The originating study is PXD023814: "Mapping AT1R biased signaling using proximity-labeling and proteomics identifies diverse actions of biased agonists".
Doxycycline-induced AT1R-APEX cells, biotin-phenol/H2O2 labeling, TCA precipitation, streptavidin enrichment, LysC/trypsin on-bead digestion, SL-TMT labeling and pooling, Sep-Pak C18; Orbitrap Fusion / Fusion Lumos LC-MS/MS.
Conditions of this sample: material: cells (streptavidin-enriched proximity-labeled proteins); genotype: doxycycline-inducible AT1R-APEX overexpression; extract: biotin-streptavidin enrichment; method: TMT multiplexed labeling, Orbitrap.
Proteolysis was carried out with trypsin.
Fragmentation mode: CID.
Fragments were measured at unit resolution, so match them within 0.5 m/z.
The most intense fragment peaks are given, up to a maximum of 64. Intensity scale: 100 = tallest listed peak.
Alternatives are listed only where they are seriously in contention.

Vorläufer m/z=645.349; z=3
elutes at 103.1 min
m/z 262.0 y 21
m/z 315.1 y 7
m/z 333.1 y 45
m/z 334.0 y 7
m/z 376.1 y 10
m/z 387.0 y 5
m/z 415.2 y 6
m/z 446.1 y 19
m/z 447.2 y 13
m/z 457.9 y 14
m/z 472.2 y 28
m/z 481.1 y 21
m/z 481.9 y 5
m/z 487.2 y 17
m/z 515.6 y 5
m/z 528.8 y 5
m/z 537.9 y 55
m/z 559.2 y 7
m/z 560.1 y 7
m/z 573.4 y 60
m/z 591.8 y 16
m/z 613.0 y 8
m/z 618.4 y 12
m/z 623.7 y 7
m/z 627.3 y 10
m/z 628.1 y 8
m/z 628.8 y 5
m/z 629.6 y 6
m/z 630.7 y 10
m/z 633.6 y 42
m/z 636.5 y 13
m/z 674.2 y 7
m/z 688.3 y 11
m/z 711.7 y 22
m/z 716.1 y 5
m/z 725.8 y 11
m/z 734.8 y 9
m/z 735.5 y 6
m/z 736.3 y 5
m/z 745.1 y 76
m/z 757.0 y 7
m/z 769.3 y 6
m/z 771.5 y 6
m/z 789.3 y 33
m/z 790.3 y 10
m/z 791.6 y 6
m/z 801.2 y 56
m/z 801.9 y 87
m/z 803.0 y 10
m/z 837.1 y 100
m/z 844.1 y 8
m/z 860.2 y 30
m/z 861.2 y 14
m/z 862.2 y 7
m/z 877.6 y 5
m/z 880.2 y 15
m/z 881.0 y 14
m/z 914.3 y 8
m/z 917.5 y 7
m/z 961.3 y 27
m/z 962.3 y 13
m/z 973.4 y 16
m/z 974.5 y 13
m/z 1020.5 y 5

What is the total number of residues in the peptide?
16 residues.

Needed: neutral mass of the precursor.
The m/z less the proton mass (1.00728), all multiplied by 3, is 1933.025 Da.

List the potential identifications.
(tmt)-LTESDSVLADDILASR (prob. 99%)

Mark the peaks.
262.0 (y2), 333.1 (y3), 446.1 (y4), 487.2 (y9++), 537.9 (b8++), 559.2 (y5), 573.4 (b9++ or b3), 630.7 (b10++), 674.2 (y6), 688.3 (b11++), 745.1 (b12++), 789.3 (y7), 790.3 (y7 13C), 801.9 (b13++), 837.1 (b14++), 860.2 (y8), 861.2 (y8 13C), 961.3 (b7), 962.3 (b7 13C), 973.4 (y9)

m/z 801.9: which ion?
mz=801.9; ion=b13++; description=the first 13 residues (LTESDSVLADDIL), charge 2+

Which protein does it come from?
Serine/threonine-protein kinase LMTK2 (LMTK2, Q8IWU2), residues 896 to 911.

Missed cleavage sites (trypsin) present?
No, none.